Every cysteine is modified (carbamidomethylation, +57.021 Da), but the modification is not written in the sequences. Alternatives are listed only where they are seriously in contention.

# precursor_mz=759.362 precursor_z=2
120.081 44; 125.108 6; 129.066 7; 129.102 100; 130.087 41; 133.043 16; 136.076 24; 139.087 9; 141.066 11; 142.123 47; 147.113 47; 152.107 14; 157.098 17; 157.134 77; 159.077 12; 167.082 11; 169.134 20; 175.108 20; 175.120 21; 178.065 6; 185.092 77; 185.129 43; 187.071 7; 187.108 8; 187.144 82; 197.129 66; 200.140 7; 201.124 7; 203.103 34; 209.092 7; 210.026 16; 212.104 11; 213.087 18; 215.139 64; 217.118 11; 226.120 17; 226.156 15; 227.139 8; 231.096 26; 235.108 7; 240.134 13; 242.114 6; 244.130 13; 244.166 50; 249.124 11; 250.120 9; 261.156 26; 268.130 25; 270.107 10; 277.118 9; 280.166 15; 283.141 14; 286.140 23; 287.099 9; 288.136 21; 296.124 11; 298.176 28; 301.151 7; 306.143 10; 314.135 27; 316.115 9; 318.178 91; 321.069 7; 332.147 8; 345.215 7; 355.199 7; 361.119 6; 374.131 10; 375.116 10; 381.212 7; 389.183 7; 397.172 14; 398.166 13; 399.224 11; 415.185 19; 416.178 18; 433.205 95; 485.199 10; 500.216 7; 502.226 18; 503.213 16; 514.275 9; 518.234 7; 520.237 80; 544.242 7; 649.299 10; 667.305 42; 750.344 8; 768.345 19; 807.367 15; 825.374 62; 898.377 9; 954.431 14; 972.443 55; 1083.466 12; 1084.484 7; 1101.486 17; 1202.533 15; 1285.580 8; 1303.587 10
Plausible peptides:
1. ITTTEFGTFSN(deam)GNK [high]
Mods: deamidation on N11 | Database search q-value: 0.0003 | Protein match: Aldose 1-epimerase (galM, Q73MZ9) | Location: 3-16 | Protein's organism: Treponema denticola
Fragment matches:
  120.08 imm F
  129.10 y1-H2O
  130.09 y1-NH3
  141.07 internal GT-H2O
  147.11 y1
  159.08 internal GT
  175.11 internal TT-CO
  185.09 internal TT-H2O
  187.14 a2
  197.13 b2-H2O
  203.10 internal TT
  213.09 internal TE-H2O
  215.14 b2
  231.10 internal TE
  235.11 internal FS
  244.13 y2-NH3
  249.12 internal TF
  261.16 y2
  277.12 internal EF
  287.10 internal N(deam)GN
  288.14 internal FGT-H2O
  298.18 b3-H2O
  301.15 y3-NH3
  306.14 internal FGT
  314.14 internal TTE-H2O
  318.18 y3
  332.15 internal TTE
  374.13 internal SN(deam)GN
  399.22 b4-H2O
  416.18 y4-NH3
  433.21 y4
  502.23 y5-H2O
  503.21 y5-NH3
  520.24 y5
  649.30 y6-H2O
  667.31 y6
  807.37 y8-H2O
  825.37 y8
  954.43 y9-H2O
  972.44 y9
  1083.47 y10-H2O
  1101.49 y10
  1202.53 y11
  1285.58 y12-H2O
  1303.59 y12

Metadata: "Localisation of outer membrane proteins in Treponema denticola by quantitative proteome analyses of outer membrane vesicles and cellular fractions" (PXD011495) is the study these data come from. The sample analysed here came from Treponema denticola ATCC 35405. Conditions of this sample: strain: ATCC 35405. Cleavage enzyme: trypsin. Fragment spectra were generated by HCD and measured on Q Exactive.